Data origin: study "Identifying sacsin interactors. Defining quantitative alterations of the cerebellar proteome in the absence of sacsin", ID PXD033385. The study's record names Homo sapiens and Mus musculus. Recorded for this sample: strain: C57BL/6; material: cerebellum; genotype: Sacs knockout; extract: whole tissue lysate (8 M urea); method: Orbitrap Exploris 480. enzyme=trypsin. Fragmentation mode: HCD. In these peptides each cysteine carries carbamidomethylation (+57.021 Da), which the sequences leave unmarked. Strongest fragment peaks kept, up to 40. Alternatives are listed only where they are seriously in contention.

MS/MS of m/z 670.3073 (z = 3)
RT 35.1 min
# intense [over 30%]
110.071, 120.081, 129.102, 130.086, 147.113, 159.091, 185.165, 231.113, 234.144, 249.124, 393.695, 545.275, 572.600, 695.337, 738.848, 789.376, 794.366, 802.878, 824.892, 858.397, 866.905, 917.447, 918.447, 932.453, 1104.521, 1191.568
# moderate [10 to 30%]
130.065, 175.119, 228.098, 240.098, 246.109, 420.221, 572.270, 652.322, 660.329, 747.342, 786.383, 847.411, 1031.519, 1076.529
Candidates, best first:
1) EFQQSNWHTVGCGFRR: good
Modifications: only the fixed ones; Molecular formula: C87H125N29O25S; Mass error: -6.0 ppm; Source protein: Methionine adenosyltransferase 2 subunit beta (Mat2b, Q99LB6); Residues: 47-62; Measured neutral mass: 2007.900 Da
Annotation: 738.85 -> y12^2+, 159.09 -> imm W, 802.88 -> y13^2+, 866.91 -> y14^2+, 794.37 -> y13-17^2+, 249.12 -> a2, 858.40 -> y14-17^2+, 120.08 -> imm F, 695.34 -> y5, 110.07 -> imm H, 545.28 -> y9^2+, 175.12 -> y1